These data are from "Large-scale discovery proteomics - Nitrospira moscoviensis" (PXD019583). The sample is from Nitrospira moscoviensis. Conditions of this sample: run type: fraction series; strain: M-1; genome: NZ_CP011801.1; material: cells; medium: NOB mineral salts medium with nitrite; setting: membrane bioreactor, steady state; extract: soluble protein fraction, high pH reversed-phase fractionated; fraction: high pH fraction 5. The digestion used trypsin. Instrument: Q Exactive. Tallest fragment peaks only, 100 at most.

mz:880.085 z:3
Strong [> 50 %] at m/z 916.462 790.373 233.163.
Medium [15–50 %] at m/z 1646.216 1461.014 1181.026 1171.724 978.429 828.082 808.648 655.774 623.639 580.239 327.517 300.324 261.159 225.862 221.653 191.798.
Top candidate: LFQTELEHYEKLEGMPLSC(+57.02)EGK
Posterior probability: 60%
Neutral mass: 2637.233 Da
Matched peaks: 580.239 is y5 | 790.373 is y7 | 978.429 is y9 | 261.159 is b2 | 1181.026 is y20-NH3++ | 233.163 is a2